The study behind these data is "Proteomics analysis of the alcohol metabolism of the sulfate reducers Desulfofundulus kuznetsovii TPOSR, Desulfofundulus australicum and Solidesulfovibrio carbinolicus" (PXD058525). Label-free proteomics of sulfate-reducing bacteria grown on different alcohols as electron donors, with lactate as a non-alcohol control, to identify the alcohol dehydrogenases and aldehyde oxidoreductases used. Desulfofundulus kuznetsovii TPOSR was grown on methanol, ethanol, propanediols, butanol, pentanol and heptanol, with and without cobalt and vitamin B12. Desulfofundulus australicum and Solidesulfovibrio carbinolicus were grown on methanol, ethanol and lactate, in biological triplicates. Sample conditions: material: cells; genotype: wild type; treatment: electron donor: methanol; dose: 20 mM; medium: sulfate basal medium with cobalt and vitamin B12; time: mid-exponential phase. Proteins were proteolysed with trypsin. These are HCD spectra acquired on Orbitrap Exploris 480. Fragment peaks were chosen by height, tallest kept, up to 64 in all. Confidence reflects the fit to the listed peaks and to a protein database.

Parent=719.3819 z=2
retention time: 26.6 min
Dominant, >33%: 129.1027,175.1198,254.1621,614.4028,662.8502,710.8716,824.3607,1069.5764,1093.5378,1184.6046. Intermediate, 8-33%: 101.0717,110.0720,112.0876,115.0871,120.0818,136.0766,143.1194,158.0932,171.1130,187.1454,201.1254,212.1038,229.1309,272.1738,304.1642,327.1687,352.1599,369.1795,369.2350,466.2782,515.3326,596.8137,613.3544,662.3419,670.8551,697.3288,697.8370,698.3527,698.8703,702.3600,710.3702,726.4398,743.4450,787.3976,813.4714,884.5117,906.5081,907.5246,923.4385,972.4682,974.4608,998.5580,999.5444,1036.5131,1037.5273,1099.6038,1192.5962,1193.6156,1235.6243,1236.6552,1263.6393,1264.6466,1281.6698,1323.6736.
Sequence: PRDYYEVLGVAR
Chance of being right: 0.99
Competing matches: n/a
Precursor mass error: +5.6 ppm; Intensity explained: 58%; Cleavages seen: 11 of 11; From protein: Chaperone protein DnaJ (dnaJ, A0A4P6HJZ5); Location: 2-13; Order taken from the database: none
Assigned peaks:
m/z 112.0876: immonium R-NH3
m/z 136.0766: immonium Y
m/z 143.1194: int LG-CO
m/z 158.0932: y1-NH3
m/z 171.1130: int LG
m/z 175.1198: y1
m/z 229.1309: y2-NH3
m/z 254.1621: b2
m/z 352.1599: b3-NH3
m/z 515.3326: y5
m/z 596.8137: b10++
m/z 614.4028: y6
m/z 662.3419: y11-NH3++
m/z 670.8551: y11++
m/z 710.3702: precursor-H2O++
m/z 710.8716: precursor-NH3++
m/z 743.4450: y7
m/z 824.3607: b6
m/z 906.5081: y8
m/z 923.4385: b7
m/z 1036.5131: b8
m/z 1069.5764: y9
m/z 1093.5378: b9
m/z 1184.6046: y10
m/z 1192.5962: b10
m/z 1263.6393: b11
m/z 1264.6466: b11 isotope
m/z 1323.6736: y11-NH3